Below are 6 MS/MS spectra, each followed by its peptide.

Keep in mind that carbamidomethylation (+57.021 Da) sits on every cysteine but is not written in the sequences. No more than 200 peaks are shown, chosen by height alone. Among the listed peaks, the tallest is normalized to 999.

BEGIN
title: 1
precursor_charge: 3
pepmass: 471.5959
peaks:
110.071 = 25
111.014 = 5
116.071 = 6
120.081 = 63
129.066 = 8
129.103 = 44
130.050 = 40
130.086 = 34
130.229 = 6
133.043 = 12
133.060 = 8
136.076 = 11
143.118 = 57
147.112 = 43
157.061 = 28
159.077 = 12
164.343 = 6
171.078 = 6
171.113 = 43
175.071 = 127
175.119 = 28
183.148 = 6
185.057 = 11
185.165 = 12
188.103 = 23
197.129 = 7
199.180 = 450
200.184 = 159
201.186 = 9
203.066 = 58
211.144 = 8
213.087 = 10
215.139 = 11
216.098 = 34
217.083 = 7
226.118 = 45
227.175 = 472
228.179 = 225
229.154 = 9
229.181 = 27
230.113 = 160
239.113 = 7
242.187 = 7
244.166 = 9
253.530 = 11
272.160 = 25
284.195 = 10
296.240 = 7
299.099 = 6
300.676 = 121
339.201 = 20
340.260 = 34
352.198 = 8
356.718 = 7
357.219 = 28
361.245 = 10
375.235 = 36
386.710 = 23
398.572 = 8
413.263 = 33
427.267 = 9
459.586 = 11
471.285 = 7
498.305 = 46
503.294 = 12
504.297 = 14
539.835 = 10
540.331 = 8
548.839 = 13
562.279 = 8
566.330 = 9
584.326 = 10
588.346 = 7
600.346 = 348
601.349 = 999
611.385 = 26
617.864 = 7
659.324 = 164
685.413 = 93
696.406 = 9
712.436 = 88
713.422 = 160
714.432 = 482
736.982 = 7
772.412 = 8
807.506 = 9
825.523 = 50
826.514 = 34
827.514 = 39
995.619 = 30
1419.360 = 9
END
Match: DSNTGLLTLHTLK
Confidence in the match: 0.90
Modifications: none; Explained intensity: 12%; Protein: Glutathione reductase (NEMVEDRAFT_v1g164144, A7RYC0)
Ions assigned: imm(H) (110.071), y1-18 (129.103), y1-17 (130.086), y1 (147.112), a2 (175.071), b2-18 (185.057), b2 (203.066), y2-18 (242.187), b3-18 (299.099), y6^2 (356.718), y3 (361.245), y7^2 (413.263), y4 (498.305), y10-18^2 (539.835), y10^2 (548.839), y5 (611.385), y6 (712.436), y7-18 (807.506), y7 (825.523), y9 (995.619)

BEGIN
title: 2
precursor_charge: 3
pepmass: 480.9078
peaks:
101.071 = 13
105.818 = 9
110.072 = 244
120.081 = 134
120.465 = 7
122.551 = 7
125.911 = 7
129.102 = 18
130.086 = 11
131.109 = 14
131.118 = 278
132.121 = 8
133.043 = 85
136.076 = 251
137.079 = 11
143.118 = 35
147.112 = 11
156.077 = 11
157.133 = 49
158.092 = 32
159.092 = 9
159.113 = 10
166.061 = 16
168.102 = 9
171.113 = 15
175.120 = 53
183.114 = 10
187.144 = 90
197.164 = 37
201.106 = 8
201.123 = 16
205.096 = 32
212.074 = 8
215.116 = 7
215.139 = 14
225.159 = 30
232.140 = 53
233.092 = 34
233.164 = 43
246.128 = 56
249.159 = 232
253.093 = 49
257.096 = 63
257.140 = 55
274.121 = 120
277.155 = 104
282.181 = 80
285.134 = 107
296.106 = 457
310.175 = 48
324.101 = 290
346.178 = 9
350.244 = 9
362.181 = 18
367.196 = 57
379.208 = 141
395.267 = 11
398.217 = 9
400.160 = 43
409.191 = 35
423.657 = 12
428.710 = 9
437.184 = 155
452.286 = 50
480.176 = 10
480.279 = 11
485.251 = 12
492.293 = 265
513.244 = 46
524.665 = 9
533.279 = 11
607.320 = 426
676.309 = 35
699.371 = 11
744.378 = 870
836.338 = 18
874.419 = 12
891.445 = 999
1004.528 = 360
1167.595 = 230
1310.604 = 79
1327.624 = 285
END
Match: ICYIFHDIFGR
Confidence in the match: 0.99
Modifications: only the fixed ones; Explained intensity: 83%; Protein: dynamin GTPase (NEMVEDRAFT_v1g191557, A7SN34)
Ions assigned: imm(H) (110.072), imm(F) (120.081), imm(C(cam)) (133.043), imm(Y) (136.076), imm(Y)+i (137.079), y1-17 (158.092), y1 (175.120), FG internal (205.096), y2-17 (215.116), y2 (232.140), a2 (246.128), YI-28 internal (249.159), HD internal (253.093), FH-28 internal (257.140), b2 (274.121), YI internal (277.155), FH internal (285.134), CY-28 internal (296.106), CY internal (324.101), y3-17 (362.181), y3 (379.208), IFH internal (398.217), FHD internal (400.160), a3 (409.191), b3 (437.184), y4 (492.293), IFHD internal (513.244), y5 (607.320), y6 (744.378), y7-17 (874.419), y7 (891.445), y8 (1004.528), y9 (1167.595), y10-17 (1310.604), y10 (1327.624)

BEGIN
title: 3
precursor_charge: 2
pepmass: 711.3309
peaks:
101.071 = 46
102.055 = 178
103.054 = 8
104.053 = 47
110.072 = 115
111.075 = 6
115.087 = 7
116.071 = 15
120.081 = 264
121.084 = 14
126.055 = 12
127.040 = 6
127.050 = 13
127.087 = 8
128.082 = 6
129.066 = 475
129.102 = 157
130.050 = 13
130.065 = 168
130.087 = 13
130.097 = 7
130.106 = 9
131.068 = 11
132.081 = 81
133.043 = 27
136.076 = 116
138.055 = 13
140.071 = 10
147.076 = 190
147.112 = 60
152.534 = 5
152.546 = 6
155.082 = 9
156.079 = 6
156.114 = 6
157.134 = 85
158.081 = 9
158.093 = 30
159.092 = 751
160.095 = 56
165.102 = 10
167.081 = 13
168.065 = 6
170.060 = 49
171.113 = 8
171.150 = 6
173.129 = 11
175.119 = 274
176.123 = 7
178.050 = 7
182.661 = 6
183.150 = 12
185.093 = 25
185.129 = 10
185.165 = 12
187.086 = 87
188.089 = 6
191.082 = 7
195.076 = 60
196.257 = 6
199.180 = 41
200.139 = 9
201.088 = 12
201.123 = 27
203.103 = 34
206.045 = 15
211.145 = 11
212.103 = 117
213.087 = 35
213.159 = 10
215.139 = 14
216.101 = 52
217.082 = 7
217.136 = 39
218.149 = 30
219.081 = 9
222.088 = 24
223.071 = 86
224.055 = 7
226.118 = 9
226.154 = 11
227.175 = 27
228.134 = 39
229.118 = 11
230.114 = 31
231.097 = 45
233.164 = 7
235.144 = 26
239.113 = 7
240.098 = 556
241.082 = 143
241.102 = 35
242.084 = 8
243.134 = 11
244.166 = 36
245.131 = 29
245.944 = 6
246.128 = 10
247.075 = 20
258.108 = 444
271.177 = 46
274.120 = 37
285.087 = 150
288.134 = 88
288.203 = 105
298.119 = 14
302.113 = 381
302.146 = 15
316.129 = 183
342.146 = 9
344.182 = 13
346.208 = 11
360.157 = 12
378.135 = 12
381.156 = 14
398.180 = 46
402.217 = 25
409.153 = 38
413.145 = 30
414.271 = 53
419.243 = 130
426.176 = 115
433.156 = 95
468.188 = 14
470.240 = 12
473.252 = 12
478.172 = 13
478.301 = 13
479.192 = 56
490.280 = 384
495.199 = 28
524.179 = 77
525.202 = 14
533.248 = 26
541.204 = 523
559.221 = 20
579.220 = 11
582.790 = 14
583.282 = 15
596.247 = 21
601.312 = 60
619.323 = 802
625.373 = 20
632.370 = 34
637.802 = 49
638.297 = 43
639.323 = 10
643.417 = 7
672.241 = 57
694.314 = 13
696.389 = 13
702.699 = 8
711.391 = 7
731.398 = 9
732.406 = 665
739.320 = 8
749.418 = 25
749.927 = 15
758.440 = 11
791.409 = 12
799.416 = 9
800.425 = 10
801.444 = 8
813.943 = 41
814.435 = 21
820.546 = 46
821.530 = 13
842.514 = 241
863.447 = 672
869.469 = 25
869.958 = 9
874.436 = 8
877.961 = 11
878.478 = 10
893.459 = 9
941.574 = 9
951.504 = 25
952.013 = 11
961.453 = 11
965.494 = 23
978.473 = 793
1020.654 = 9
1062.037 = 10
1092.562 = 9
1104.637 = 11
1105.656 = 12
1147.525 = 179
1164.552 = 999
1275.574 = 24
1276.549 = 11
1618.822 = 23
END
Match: EQWDMIEAMIR
Confidence in the match: 0.99
Modifications: none; Explained intensity: 65%
Ions assigned: imm(Q) (101.071), a1 (102.055), imm(M) (104.053), y1-17 (158.093), imm(W) (159.092), imm(W)+i (160.095), y1 (175.119), y1+i (176.123), EA internal (201.088), IE-28 internal (215.139), MI-28 internal (217.136), DM-28 internal (219.081), a2 (230.114), b2-18 (240.098), b2-17 (241.082), b2-18+i (241.102), b2-17+i (242.084), IE internal (243.134), MI internal (245.131), DM internal (247.075), b2 (258.108), y2-17 (271.177), WD-28 internal (274.120), y2 (288.203), WD internal (302.113), DMI internal (360.157), y3-17 (402.217), y3 (419.243), b3-18 (426.176), WDM internal (433.156), y4-17 (473.252), y4 (490.280), b4-18 (541.204), y5-18 (601.312), y5 (619.323), y10-18^2 (637.802), b5-18 (672.241), y6 (732.406), y7 (863.447), y8-17 (961.453), y8 (978.473), y9-17 (1147.525), y9 (1164.552), y10-17 (1275.574)

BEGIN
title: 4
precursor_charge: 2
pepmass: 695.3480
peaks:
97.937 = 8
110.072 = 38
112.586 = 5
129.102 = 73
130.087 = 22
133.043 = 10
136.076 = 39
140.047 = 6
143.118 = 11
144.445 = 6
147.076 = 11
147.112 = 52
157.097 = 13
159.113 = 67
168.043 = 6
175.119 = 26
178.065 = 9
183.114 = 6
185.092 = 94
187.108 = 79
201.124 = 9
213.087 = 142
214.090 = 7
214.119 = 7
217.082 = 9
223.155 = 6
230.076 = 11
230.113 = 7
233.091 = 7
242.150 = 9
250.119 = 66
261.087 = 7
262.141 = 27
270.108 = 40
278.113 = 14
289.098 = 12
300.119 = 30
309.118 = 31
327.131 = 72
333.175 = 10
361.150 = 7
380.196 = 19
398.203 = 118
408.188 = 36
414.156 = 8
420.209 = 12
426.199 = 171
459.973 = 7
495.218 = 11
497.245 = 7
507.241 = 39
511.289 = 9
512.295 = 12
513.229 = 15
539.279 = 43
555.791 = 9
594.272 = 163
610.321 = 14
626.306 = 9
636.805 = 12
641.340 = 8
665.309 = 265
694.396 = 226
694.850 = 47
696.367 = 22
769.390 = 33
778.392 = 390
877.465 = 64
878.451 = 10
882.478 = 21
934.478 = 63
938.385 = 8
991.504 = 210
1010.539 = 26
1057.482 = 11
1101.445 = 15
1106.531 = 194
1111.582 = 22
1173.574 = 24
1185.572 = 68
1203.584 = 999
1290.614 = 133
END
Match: VSPDGGVIASSSADK
Confidence in the match: 0.99
Modifications: none; Explained intensity: 77%; Protein: WD40 repeat-like protein (NEMVEDRAFT_v1g94209, A7RUR9)
Ions assigned: y1-18 (129.102), y1-17 (130.087), y1 (147.112), GV internal (157.097), a2 (159.113), SP internal (185.092), b2 (187.108), PD internal (213.087), PD internal+i (214.090), GGV internal (214.119), DGG internal (230.076), y2 (262.141), PDG internal (270.108), SPD internal (300.119), PDGG internal (327.131), y3 (333.175), y4 (420.209), PDGGV internal (426.199), b6-18 (495.218), y5 (507.241), b6 (513.229), PDGGVI internal (539.279), y6 (594.272), y14-18^2 (636.805), y7 (665.309), y8 (778.392), y9 (877.465), y10 (934.478), y11 (991.504), y12 (1106.531), y13-18 (1185.572), y13 (1203.584), y14 (1290.614)

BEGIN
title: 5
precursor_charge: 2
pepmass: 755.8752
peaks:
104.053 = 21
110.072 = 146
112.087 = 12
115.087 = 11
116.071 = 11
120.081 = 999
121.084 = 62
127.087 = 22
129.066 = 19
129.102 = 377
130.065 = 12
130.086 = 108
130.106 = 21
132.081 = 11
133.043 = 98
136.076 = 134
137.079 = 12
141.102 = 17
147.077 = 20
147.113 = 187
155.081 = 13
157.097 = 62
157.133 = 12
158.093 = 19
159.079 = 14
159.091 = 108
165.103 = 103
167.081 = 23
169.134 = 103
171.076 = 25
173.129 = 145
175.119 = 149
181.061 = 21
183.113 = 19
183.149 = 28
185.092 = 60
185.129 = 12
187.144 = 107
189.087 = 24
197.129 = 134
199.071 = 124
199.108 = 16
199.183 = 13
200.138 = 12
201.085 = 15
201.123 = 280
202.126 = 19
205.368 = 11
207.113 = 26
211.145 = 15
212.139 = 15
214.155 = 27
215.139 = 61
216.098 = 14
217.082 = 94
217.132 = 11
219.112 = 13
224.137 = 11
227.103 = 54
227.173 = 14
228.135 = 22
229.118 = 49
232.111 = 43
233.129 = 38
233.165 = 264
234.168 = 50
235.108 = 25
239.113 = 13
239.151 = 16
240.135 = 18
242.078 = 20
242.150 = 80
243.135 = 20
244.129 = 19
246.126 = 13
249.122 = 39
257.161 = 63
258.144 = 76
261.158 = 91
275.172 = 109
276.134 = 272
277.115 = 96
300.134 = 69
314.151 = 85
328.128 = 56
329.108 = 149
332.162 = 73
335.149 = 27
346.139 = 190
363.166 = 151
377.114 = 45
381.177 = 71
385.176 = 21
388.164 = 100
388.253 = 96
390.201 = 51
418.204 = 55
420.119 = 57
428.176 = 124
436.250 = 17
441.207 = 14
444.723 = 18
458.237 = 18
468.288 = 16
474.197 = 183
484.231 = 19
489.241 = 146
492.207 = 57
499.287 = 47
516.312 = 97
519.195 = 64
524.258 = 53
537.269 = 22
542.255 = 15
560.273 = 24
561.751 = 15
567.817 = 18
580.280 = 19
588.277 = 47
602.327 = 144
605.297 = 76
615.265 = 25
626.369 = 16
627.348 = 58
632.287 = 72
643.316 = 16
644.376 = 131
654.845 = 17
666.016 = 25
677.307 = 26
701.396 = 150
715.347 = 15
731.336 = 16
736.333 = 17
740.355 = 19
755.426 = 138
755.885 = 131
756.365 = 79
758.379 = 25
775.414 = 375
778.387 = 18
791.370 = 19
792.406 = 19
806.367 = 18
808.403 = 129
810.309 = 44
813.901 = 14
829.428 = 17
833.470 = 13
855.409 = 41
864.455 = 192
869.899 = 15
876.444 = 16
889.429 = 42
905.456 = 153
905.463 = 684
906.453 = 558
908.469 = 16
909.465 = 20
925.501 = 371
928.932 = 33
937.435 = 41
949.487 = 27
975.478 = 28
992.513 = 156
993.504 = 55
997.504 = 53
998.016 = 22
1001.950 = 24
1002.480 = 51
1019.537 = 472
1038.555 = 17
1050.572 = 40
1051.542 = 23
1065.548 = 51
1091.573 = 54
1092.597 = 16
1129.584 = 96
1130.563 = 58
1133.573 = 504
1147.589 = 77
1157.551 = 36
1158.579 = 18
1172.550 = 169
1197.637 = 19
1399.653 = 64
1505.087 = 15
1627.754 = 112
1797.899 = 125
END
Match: ESFQLMMQQIQK
Confidence in the match: 0.99
Modifications: none; Explained intensity: 35%
Ions assigned: imm(M) (104.053), imm(F) (120.081), imm(F)+i (121.084), y1-18 (129.102), y1-17 (130.086), y1-18+i (130.106), y1 (147.113), a2 (189.087), b2-18 (199.071), b2 (217.082), y2-18 (257.161), y2-17 (258.144), y2 (275.172), b3-18 (346.139), SFQ internal (363.166), MQQ internal (388.164), y3 (388.253), b4-18 (474.197), b4 (492.207), y4-17 (499.287), y4 (516.312), b5 (605.297), y5-17 (627.348), y5 (644.376), b6 (736.333), y6-17 (758.379), y6 (775.414), y7-17 (889.429), y7 (906.453), y8 (1019.537), y9-17 (1130.563), y9 (1147.589)

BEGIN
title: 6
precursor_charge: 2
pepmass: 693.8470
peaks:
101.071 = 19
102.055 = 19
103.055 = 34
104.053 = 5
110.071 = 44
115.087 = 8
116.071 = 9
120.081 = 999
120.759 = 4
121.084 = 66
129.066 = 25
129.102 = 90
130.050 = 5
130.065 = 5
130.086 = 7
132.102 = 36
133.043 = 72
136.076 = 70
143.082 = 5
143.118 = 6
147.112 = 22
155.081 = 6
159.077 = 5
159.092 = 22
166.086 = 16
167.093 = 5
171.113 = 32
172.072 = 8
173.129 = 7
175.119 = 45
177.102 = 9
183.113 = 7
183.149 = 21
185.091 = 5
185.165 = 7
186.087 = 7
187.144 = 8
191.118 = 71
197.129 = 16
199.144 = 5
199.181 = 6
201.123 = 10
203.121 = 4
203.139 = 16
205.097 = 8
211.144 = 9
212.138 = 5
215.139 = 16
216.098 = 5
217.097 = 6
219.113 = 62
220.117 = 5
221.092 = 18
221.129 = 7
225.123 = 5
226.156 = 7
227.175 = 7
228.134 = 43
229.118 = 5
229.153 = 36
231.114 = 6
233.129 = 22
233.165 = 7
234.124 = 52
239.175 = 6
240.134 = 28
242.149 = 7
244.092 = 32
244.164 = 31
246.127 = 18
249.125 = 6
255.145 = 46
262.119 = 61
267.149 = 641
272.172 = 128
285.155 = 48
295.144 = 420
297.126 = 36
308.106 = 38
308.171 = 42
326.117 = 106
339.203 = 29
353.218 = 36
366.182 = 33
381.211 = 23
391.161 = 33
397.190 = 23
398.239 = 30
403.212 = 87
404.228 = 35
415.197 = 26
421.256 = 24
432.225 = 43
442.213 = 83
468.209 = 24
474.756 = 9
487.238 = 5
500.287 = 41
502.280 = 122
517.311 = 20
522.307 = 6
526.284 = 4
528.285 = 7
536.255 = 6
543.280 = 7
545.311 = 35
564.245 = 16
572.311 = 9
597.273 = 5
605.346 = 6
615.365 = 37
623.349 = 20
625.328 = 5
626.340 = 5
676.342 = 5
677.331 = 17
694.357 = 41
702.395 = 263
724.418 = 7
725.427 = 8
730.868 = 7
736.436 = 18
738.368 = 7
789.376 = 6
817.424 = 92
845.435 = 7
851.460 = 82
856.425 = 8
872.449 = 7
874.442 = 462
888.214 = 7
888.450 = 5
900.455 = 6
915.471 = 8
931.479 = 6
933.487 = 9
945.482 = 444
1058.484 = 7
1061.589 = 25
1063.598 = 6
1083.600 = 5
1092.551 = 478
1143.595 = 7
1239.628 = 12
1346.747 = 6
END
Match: FFFAGDSIVMPR
Confidence in the match: 0.99
Modifications: none; Explained intensity: 69%; Protein: Uncharacterized protein (NEMVEDRAFT_v1g215658, A7SQ26)
Ions assigned: AG-28 internal (101.071), imm(M) (104.053), imm(F) (120.081), imm(F)+i (121.084), AG internal (129.066), SI-28 internal (173.129), y1 (175.119), SI-18 internal (183.113), FA-28 internal (191.118), SI internal (201.123), VM-28 internal (203.121), FA internal (219.113), FA internal+i (220.117), VM internal (231.114), AGD internal (244.092), y2-17 (255.145), a2 (267.149), y2 (272.172), b2 (295.144), FFA internal (366.182), FAGD internal (391.161), y3 (403.212), b3 (442.213), y4 (502.280), y5 (615.365), y6 (702.395), y7 (817.424), y8 (874.442), y9 (945.482), y10 (1092.551), y11 (1239.628)

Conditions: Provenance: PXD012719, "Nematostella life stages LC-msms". Taxon: Nematostella vectensis. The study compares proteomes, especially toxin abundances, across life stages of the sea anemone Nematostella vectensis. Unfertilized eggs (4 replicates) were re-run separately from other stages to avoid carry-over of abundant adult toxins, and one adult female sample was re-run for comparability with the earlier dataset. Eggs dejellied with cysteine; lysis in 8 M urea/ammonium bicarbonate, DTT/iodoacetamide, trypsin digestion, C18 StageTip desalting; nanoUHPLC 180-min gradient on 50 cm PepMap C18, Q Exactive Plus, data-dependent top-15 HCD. Digestion: trypsin. Fragment peaks have been charge-reduced to 1+ wherever their charge could be determined.